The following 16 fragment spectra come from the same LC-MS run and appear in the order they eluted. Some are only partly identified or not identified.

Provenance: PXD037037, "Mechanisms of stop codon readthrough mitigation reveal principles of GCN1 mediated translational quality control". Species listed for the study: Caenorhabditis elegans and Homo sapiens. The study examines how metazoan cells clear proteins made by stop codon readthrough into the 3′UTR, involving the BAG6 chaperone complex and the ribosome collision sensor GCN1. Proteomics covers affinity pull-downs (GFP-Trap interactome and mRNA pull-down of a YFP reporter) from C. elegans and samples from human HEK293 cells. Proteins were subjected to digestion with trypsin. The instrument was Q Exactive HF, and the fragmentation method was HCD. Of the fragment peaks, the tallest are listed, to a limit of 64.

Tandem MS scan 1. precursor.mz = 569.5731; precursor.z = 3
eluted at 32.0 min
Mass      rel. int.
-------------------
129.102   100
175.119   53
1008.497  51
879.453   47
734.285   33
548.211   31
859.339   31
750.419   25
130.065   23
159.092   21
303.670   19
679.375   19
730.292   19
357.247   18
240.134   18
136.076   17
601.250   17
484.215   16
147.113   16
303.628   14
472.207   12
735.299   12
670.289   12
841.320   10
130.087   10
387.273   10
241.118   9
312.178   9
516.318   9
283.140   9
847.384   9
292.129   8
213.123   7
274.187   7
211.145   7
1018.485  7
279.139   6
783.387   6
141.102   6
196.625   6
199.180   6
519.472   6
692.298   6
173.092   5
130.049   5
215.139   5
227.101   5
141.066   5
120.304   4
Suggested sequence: M(ox)REDWIEEEC(cam)HR via the M+1 peak (very high)
PTMs: oxidation on M1 and carbamidomethylation on C10; Cleavages seen: 8 of 11; From protein: Syntabulin (SYBU, Q9NX95)
Identified fragments: 159.092 is Imm-W | 175.119 is y1 | 312.178 is y2 | 472.207 is y3 | 484.215 is b4-CH4SO | 548.211 is b4 | 601.250 is y4 | 670.289 is b5-CH4SO | 730.292 is y5 | 734.285 is b5 | 841.320 is y6-H2O | 847.384 is b6 | 859.339 is y6

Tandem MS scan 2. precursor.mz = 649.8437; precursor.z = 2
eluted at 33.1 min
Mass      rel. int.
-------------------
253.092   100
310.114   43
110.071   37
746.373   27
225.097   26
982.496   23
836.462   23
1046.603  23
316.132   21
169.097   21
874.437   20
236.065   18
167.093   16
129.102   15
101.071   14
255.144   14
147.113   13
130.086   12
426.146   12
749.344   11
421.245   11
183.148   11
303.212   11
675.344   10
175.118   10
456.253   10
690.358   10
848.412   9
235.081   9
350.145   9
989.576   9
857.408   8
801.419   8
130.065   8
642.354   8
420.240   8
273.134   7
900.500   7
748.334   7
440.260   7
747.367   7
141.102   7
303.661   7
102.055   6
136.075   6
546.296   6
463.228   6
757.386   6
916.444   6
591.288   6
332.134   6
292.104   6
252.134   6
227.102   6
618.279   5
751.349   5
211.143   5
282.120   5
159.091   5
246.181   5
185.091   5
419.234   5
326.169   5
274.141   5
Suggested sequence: DHPLPEVAH(cam)VK (moderate)
Identified fragments: 102.055 is Imm-E | 110.071 is Imm-H | 129.102 is y1-H2O | 130.086 is y1-NH3 | 147.113 is y1 | 225.097 is a2 | 235.081 is b2-H2O | 246.181 is y2 | 253.092 is b2 | 326.169 is int(PEV) | 332.134 is b3-H2O | 350.145 is b3 | 440.260 is y3 | 463.228 is b4 | 591.288 is int(PEVAH(cam)) | 690.358 is int(PEVAH(cam)V) | 836.462 is y7 | 1046.603 is y9

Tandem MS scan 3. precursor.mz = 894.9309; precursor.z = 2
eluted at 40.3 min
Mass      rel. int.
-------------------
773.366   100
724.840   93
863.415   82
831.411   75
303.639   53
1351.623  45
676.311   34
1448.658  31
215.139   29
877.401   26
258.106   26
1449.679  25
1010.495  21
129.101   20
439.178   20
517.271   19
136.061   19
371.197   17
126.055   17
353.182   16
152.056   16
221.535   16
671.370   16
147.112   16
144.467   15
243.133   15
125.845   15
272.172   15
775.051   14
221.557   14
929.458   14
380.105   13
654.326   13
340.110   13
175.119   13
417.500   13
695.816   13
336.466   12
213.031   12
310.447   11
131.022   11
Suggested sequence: ELPPPEDDQLHSSAPR via the M+1 peak (very high)
PTMs: none; Cleavages seen: 8 of 15; From protein: Exonuclease 3'-5' domain-containing protein 2 (EXD2, Q9NVH0)
Identified fragments: 175.119 is y1 | 215.139 is a2 | 243.133 is b2 | 272.172 is y2 | 439.178 is int(PPED) | 517.271 is y5 | 654.326 is y6 | 676.311 is y12++ | 724.840 is y13++ | 773.366 is y14++ | 1010.495 is y9 | 1351.623 is y12 | 1448.658 is y13

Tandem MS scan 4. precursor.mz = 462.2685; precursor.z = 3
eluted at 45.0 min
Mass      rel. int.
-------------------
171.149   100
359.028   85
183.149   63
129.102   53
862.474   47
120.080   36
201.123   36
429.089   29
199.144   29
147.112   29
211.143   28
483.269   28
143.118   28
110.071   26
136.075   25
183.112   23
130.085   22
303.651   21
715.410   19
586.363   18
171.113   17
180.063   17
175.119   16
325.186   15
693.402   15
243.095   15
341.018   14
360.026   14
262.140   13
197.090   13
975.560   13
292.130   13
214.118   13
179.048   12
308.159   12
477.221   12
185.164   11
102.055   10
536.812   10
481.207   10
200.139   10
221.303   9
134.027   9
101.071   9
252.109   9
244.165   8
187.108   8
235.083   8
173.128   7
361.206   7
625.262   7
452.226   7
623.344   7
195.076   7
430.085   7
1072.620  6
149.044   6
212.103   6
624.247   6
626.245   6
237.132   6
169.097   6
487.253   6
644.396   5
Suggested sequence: VVNPLFEK(cm)RPK (moderate)
Identified fragments: 102.055 is Imm-E | 120.080 is Imm-F | 129.102 is y1-H2O | 130.085 is y1-NH3 | 147.112 is y1 | 171.149 is a2 | 199.144 is b2 | 244.165 is y2 | 325.186 is int(NPL) | 487.253 is int(PLFE) | 536.812 is y8++ | 586.363 is y4 | 715.410 is y5 | 862.474 is y6 | 975.560 is y7 | 1072.620 is y8

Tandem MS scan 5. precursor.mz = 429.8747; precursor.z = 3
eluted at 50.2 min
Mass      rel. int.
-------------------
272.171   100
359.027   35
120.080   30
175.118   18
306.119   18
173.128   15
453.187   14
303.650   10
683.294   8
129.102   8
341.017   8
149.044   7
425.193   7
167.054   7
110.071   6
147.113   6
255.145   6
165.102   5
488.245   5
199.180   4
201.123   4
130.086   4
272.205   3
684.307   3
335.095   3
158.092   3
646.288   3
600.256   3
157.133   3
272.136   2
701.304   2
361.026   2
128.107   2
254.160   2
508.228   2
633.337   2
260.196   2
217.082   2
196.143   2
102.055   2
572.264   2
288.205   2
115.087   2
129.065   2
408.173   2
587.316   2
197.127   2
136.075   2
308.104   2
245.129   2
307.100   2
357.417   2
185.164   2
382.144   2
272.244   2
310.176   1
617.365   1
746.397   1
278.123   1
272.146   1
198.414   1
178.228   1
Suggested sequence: AN(-nh3)HFFTVTDPR (moderate)
Identified fragments: 110.071 is Imm-H | 120.080 is Imm-F | 158.092 is y1-NH3 | 173.128 is int(TV-CO) | 175.118 is y1 | 201.123 is int(TV) | 217.082 is int(TD) | 254.160 is y2-H2O | 255.145 is y2-NH3 | 272.171 is y2 | 278.123 is a3 | 306.119 is b3 | 425.193 is a4 | 453.187 is b4 | 488.245 is y4 | 572.264 is a5 | 587.316 is y5 | 600.256 is b5 | 683.294 is b6-H2O | 701.304 is b6

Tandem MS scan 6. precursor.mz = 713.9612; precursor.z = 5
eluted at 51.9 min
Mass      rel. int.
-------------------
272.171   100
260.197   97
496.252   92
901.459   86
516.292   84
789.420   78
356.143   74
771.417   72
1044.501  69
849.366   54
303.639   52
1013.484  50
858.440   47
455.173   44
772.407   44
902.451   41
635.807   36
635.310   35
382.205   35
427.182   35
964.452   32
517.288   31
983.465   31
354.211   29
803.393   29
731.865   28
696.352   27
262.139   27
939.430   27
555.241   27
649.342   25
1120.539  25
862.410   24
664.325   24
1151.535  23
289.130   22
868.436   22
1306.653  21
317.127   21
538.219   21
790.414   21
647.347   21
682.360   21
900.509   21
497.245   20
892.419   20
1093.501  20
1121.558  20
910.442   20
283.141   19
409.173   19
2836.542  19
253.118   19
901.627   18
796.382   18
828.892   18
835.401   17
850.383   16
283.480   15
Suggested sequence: EAPEEAQLDRPGQGIAVPVGEAHRHEPPVPHDK via the M+3 peak (high)
PTMs: none; Cleavages seen: 8 of 32; From protein: Solute carrier family 38 member 10 (SLC38A10, Q9HBR0)
Identified fragments: 262.139 is y2 | 283.141 is int(PGQ) | 356.143 is int(PEE) | 409.173 is b4-H2O | 427.182 is b4 | 496.252 is y4 | 538.219 is b5-H2O | 555.241 is int(PEEAQ) | 771.417 is y7-H2O | 772.407 is y7-NH3 | 789.420 is y7 | 796.382 is b15++ | 803.393 is y14++ | 850.383 is b8-H2O | 901.459 is y16++ | 1121.558 is y31+++

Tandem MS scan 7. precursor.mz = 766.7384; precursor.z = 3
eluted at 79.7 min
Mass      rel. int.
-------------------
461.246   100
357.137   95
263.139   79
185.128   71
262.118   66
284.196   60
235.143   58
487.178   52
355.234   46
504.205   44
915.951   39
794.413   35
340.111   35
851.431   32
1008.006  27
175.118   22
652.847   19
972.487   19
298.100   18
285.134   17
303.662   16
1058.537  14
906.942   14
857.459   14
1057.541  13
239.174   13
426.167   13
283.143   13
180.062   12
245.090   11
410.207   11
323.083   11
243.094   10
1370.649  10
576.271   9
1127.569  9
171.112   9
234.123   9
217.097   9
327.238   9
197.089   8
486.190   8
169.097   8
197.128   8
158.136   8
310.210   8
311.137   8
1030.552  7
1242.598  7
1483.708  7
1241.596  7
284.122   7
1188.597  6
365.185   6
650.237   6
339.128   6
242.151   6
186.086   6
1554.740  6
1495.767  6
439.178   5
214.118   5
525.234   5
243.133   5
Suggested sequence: AIVAIENPADVSVISSRN(deam)TGQR (high); AIVAIENPADVSVISSRNTGQ(deam)R (very low)
The site of the modification is ambiguous.
PTMs: deamidation on N18; Cleavages seen: 11 of 21
Identified fragments (first sequence): 175.118 is y1 | 185.128 is b2 | 284.122 is int(PAD) | 284.196 is b3 | 327.238 is a4 | 355.234 is b4 | 410.207 is y7++ | 461.246 is y4 | 576.271 is y5 | 652.847 is y12++ | 794.413 is y15++ | 851.431 is y16++ | 906.942 is y17-H2O++ | 915.951 is y17++ | 972.487 is y18++ | 1008.006 is y19++ | 1057.541 is y20++ | 1188.597 is y11-NH3

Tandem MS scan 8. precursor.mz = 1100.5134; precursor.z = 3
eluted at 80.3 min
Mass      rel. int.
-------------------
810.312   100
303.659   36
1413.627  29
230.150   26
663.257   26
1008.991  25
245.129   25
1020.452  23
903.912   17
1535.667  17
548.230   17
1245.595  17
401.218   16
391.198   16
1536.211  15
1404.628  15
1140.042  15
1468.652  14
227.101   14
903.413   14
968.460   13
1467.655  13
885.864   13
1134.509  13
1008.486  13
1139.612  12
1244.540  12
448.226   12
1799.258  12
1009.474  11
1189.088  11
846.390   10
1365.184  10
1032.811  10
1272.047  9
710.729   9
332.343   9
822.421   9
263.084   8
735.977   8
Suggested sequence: TKPFPWGDGNHTLFHN(-nh3)PHVNPLPTGYEDE (very low); TKPFPWGDGN(-nh3)HTLFHNPHVNPLPTGYEDE (very low)
The site of the modification is ambiguous.
Identified fragments (first sequence): 230.150 is b2 | 245.129 is int(PF) | 263.084 is y2 | 448.226 is int(PHVN) | 548.230 is int(PTGYE) | 663.257 is int(PTGYED) | 810.312 is y7 | 968.460 is b9-H2O | 1020.452 is y9 | 1134.509 is y10 | 1189.088 is b21++ | 1245.595 is b22++ | 1272.047 is y23++ | 1404.628 is y25-H2O++ | 1413.627 is y25++ | 1467.655 is y13 | 1468.652 is y13 13C | 1535.667 is y27++

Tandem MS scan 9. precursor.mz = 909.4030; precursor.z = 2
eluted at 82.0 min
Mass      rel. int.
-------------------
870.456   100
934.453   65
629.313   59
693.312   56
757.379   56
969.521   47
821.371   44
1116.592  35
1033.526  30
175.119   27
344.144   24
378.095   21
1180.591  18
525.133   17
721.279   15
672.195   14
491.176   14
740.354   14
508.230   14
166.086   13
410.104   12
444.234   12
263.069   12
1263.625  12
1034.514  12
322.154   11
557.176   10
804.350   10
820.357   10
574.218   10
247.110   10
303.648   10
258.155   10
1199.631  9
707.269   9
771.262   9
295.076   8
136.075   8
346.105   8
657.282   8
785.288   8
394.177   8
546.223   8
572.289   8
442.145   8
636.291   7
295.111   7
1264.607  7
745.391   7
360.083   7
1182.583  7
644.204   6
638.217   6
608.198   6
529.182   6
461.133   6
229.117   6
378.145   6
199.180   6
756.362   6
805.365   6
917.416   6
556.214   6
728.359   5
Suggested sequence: IDDMM(diox)FVLQGQWM(ox)R (moderate); IDDM(diox)MFVLQGQWM(ox)R (very low)
The site of the modification is ambiguous.
From protein: Cytochrome b-c1 complex subunit 1, mitochondrial (UQCRC1, P31930)
Identified fragments (first sequence): 175.119 is y1 | 229.117 is b2 | 258.155 is y2-CH4SO | 322.154 is y2 | 344.144 is b3 | 410.104 is int(DMM(diox)) | 442.145 is int(MM(diox)F) | 444.234 is y3-CH4SO | 508.230 is y3 | 525.133 is int(DDMM(diox)) | 557.176 is int(DMM(diox)F) | 572.289 is y4-CH4SO | 629.313 is y5-CH4SO | 636.291 is y4 | 638.217 is b5 | 693.312 is y5 | 785.288 is b6 | 804.350 is y6-NH3 | 821.371 is y6 | 870.456 is y7-CH4SO | 934.453 is y7 | 969.521 is y8-CH4SO | 1033.526 is y8 | 1116.592 is y9-CH4SO | 1180.591 is y9

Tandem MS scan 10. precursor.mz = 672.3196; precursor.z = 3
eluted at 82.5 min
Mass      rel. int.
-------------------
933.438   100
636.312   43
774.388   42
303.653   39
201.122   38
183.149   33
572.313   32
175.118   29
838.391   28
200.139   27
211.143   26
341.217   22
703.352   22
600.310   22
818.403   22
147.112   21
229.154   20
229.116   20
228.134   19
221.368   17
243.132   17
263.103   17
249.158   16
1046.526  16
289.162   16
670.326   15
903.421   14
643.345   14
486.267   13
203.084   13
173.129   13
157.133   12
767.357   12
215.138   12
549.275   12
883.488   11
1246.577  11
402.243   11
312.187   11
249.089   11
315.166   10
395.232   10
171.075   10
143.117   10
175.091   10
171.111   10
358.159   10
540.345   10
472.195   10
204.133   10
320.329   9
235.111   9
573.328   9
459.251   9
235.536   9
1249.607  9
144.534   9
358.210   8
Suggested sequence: RLSENAFDLEAMSM(ox)LNR via the M+2 peak (very high)
PTMs: oxidation on M14; Cleavages seen: 12 of 16; From protein: Protein SON (SON, P18583)
Identified fragments: 175.118 is y1 | 289.162 is y2 | 358.159 is int(DLE) | 402.243 is y3 | 486.267 is b4 | 549.275 is y4 | 572.313 is a5 | 600.310 is b5 | 636.312 is y5 | 703.352 is y6-CH4SO | 767.357 is y6 | 774.388 is y7-CH4SO | 818.403 is b7 | 838.391 is y7 | 933.438 is b8 | 1046.526 is b9

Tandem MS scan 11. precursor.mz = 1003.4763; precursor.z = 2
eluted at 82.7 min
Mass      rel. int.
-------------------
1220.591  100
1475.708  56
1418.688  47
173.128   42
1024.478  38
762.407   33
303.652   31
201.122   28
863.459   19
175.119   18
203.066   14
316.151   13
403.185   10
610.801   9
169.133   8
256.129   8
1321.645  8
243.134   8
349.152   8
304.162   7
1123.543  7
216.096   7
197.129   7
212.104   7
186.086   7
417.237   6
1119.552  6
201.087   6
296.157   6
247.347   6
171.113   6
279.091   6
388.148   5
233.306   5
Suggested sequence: unassigned

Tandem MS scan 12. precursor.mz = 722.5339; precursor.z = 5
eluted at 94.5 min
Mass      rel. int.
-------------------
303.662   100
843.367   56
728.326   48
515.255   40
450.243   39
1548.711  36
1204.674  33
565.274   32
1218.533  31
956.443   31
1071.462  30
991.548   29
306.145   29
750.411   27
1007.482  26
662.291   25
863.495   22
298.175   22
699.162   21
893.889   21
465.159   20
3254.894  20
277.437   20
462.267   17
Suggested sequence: RSAAEM(ox)YGSVTEHPSPSPLLSSSFDLDYDFQR via the M+3 peak (high)
PTMs: oxidation on M6; Cleavages seen: 10 of 31; From protein: Heterogeneous nuclear ribonucleoproteins C1/C2 (HNRNPC, P07910)
Identified fragments: 298.175 is int(SPL) | 450.243 is y3 | 515.255 is b5 | 565.274 is y4 | 662.291 is b6 | 728.326 is y5 | 843.367 is y6 | 893.889 is b17-NH3++ | 956.443 is y7 | 1007.482 is b19++ | 1071.462 is y8 | 1218.533 is y9

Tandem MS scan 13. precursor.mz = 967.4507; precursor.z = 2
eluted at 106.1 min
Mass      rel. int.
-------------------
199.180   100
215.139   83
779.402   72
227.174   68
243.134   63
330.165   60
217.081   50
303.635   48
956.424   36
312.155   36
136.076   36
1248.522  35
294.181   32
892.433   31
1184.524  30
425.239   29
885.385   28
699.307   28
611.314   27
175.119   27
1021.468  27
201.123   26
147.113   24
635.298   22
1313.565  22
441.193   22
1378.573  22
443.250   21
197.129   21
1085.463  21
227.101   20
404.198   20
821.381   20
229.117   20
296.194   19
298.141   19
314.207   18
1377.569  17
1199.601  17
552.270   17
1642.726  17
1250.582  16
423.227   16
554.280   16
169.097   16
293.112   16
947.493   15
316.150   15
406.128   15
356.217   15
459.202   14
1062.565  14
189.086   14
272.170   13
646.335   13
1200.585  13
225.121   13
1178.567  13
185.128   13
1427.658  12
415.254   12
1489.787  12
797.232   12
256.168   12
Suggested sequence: LLSELEYEAWM(ox)EEFK via the M+1 peak (very high)
PTMs: oxidation on M11; Cleavages seen: 13 of 14; From protein: Metalloendopeptidase OMA1, mitochondrial (OMA1, Q96E52)
Identified fragments: 136.076 is Imm-Y | 147.113 is y1 | 199.180 is a2 | 227.174 is b2 | 294.181 is y2 | 296.194 is b3-H2O | 312.155 is int(LSE-H2O) | 314.207 is b3 | 330.165 is int(LSE) | 406.128 is int(M(ox)EE) | 415.254 is a4 | 423.227 is y3 | 425.239 is b4-H2O | 443.250 is b4 | 552.270 is y4 | 699.307 is y5 | 821.381 is y6-CH4SO | 885.385 is y6 | 956.424 is y7 | 1021.468 is y8-CH4SO | 1085.463 is y8 | 1184.524 is y9-CH4SO | 1248.522 is y9 | 1313.565 is y10-CH4SO | 1377.569 is y10 | 1378.573 is y10 13C | 1642.726 is y13-CH4SO

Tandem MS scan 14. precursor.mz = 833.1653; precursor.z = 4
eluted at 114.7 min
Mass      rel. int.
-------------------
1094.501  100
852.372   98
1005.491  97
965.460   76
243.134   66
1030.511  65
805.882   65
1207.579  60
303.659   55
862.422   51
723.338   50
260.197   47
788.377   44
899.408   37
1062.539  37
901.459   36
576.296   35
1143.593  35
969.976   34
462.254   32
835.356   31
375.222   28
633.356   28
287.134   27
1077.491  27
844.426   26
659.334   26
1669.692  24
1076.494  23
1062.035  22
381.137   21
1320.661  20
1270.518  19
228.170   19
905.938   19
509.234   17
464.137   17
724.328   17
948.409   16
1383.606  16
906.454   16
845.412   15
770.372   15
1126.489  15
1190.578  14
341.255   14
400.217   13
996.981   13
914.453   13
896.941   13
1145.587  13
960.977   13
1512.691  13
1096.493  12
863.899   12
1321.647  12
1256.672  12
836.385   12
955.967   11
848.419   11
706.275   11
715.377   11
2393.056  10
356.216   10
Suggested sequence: IVKPN(-nh3)GEKPDEFESGISQALLELEM(ox)NSDLK (moderate)
Identified fragments: 228.170 is int(VK) | 243.134 is int(LE) | 260.197 is y2 | 287.134 is int(SQA) | 341.255 is b3 | 356.216 is int(LLE) | 375.222 is y3 | 381.137 is int(PN(-nh3)GE) | 400.217 is int(ISQA) | 462.254 is y4 | 509.234 is int(PN(-nh3)GEK) | 576.296 is y5 | 659.334 is y6-CH4SO | 723.338 is y6 | 788.377 is y7-CH4SO | 805.882 is b15++ | 835.356 is y7-NH3 | 852.372 is y7 | 862.422 is b16++ | 896.941 is b17-H2O++ | 901.459 is y8-CH4SO | 905.938 is b17++ | 960.977 is b18-H2O++ | 965.460 is y8 | 969.976 is b18++ | 996.981 is y18++ | 1005.491 is b19++ | 1062.035 is b20++ | 1062.539 is b20++ 13C | 1076.494 is y9-H2O | 1077.491 is y9-NH3 | 1094.501 is y9 | 1190.578 is y10-NH3 | 1207.579 is y10 | 1256.672 is y11-CH4SO | 1320.661 is y11

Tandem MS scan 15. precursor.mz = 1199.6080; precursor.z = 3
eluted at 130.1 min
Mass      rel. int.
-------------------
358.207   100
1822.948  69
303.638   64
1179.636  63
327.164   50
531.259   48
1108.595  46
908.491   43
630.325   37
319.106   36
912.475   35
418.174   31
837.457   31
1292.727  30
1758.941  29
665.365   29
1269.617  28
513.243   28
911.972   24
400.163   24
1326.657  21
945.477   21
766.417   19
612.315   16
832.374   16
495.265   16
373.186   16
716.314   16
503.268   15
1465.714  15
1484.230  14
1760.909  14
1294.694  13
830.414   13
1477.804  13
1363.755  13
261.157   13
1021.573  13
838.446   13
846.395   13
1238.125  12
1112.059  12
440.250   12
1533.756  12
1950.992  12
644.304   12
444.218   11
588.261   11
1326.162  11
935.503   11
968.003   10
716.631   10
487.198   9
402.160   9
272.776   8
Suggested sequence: SAC(cam)VLVSDILGSATGDVQPTM(ox)NAIASLAATGLHPGGK via the M+1 peak (moderate); SAC(cam)VLVSDILGSATGDVQ(deam)PTM(ox)NAIASLAATGLHPGGK (very low)
The extra dalton could be deamidation or an isotope peak.
From protein: Pumilio homolog 3 (PUM3, Q15397)
Identified fragments (first sequence): 261.157 is y3 | 319.106 is b3 | 327.164 is int(QPT) | 358.207 is y4 | 373.186 is int(C(cam)VL) | 400.163 is b4-H2O | 418.174 is b4 | 495.265 is y5 | 513.243 is b5-H2O | 531.259 is b5 | 612.315 is b6-H2O | 630.325 is b6 | 644.304 is int(PTM(ox)NAI) | 665.365 is y7 | 766.417 is y8 | 832.374 is b8 | 837.457 is y9 | 908.491 is y10 | 911.972 is y19++ | 912.475 is y19++ 13C | 945.477 is b9 | 1021.573 is y11 | 1108.595 is y12 | 1179.636 is y13 | 1269.617 is y27++ | 1292.727 is y14 | 1326.162 is y28++ | 1326.657 is y28++ 13C | 1363.755 is y15 | 1477.804 is y16 | 1758.941 is y19-CH4SO | 1822.948 is y19 | 1950.992 is y20

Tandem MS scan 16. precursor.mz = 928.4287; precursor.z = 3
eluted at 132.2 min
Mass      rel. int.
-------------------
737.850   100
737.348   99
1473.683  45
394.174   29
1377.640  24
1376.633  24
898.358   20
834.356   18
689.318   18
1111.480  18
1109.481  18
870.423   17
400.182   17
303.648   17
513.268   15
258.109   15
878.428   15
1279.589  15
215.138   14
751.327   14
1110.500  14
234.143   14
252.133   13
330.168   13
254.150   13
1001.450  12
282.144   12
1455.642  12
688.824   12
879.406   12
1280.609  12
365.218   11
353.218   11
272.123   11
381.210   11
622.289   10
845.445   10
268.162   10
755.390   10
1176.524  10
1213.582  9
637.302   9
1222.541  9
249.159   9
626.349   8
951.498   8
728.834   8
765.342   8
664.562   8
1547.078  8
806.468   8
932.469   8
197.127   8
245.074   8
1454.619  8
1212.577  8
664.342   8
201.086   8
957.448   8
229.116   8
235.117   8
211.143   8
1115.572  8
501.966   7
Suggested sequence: AAEQILEDMITIDVENVM(ox)EDIC(cam)SK via the M+1 peak (very high)
PTMs: oxidation on M18 and carbamidomethylation on C22; Cleavages seen: 14 of 23; From protein: Nuclear pore complex protein Nup160 (NUP160, Q12769)
Identified fragments: 234.143 is y2 | 272.123 is b3 | 330.168 is int(TID) | 394.174 is y3 | 400.182 is b4 | 513.268 is b5 | 622.289 is y5 | 626.349 is b6 | 751.327 is y6 | 755.390 is b7 | 870.423 is b8 | 898.358 is y7 | 1001.450 is b9 | 1111.480 is y9 | 1176.524 is y10-CH4SO | 1454.619 is y12